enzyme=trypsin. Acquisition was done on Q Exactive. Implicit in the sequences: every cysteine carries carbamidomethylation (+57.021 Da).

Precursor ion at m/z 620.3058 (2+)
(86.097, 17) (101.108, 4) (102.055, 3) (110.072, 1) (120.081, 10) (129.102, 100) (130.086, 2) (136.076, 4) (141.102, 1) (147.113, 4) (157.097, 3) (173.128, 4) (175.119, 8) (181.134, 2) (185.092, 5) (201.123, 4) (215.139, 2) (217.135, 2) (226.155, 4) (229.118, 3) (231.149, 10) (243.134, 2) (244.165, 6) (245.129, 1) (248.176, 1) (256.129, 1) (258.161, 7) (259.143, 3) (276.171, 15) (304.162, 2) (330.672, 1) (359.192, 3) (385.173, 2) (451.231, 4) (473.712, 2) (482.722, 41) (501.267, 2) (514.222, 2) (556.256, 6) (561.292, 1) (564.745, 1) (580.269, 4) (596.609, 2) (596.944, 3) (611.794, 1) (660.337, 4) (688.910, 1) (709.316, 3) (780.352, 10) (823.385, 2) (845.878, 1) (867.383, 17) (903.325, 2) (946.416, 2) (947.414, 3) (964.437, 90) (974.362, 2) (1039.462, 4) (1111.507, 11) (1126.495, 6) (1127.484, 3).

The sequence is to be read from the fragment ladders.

Neutral precursor mass: 1238.597 Da, from m/z 620.3058 at charge 2+.

For the y series, read from the C-terminus and start from water plus a proton (19.018):
y1 175.119: +156.101 = R
y2 304.162: +129.043 = E
y3 451.231: +147.069 = F
y4 580.269: +129.038 = E
y5 709.316: +129.047 = E
y6 780.352: +71.036 = A
y7 867.383: +87.031 = S
y8 964.437: +97.054 = P
y9 1111.507: +147.070 = F
From the end of the y ladder to the whole peptide (MH+): 128.10 = K

For the b series, read from the N-terminus and start from a proton (1.007):
b2 276.171: +275.164 = a gap that could be F + K
b? 660.337: +384.166 = a stretch that the mass alone does not identify

The peptide that matches is KFPSAEEFER, with a calculated mass of 1238.593 Da.

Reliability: high
Assignments: a1 at 101.108 | imm. E at 102.055 | imm. F at 120.081 | internal-PS-CO at 157.097 | y1 at 175.119 | internal-PS at 185.092 | internal-FP-CO at 217.135 | internal-FP at 245.129 | a2 at 248.176 | internal-PSA at 256.129 | b2-H2O at 258.161 | b2-NH3 at 259.143 | b2 at 276.171 | y2 at 304.162 | b6^2 at 330.672 | internal-PSAE at 385.173 | y3 at 451.231 | y8-H2O^2 at 473.712 | y8^2 at 482.722 | y9^2 at 556.256 | y4 at 580.269 | p-NH3^2 at 611.794 | b6 at 660.337 | y5 at 709.316 | y6 at 780.352 | y7 at 867.383 | y8-NH3 at 947.414 | y8 at 964.437 | y9 at 1111.507